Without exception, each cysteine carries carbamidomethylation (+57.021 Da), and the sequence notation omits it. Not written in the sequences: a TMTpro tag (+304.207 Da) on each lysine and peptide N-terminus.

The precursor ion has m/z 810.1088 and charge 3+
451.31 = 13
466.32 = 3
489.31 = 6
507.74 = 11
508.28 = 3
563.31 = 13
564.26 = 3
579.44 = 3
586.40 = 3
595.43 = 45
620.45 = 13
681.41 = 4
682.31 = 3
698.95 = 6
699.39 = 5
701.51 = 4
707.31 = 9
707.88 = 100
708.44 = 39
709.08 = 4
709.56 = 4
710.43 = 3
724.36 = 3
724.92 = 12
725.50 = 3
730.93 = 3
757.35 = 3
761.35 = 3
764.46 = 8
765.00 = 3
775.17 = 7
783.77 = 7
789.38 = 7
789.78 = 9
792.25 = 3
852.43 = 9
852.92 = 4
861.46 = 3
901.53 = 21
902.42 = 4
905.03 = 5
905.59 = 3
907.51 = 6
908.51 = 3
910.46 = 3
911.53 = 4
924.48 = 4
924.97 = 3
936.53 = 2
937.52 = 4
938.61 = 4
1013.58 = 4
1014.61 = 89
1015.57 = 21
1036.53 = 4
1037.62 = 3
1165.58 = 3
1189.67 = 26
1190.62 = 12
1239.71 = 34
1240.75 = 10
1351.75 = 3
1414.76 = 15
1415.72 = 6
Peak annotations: 451.31 (b(6)++); 466.32 (y(4)+); 489.31 (b(2)+); 507.74 (b(7)++); 563.31 (y(5)+); 564.26 (y(5)+ iso1); 586.40 (b(3)+); 595.43 (y(12)++); 620.45 (y(6)+); 701.51 (b(4)+); 707.31 (y(7)+); 707.88 (y(14)++); 764.46 (y(15)++); 852.43 (b(14)-H2O++); 861.46 (b(14)++); 901.53 (b(6)+); 902.42 (b(6)+ iso1); 905.03 (b(15)++); 907.51 (y(9)+); 908.51 (y(9)+ iso1); 1014.61 (b(7)+); 1015.57 (b(7)+ iso1); 1189.67 (y(12)+); 1190.62 (y(12)+ iso1); 1239.71 (b(9)+); 1240.75 (b(9)+ iso1); 1414.76 (y(14)+); 1415.72 (y(14)+ iso1)
Matches: {"ALPDAELPQPGQTVSGPPPPR": "firm, 99%"}
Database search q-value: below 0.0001
Protein match: Ribonuclease D (KY5_6199c, A0A291QI67)
Precursor neutral mass: 2427.305 Da
Residues the ladder does not order: A1-L2, A5-E6, P8-Q9, P10-Q12, T13-V14, P18-R21

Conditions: Sample origin: Streptomyces formicae. Conditions of this sample: material: whole-cell biomass; medium: SFM agar; time: 5 days growth. The proteins had been digested by trypsin. Mass spectrometer Orbitrap Eclipse, fragmentation CID. The fragment scans are low resolution (about ±0.5 m/z).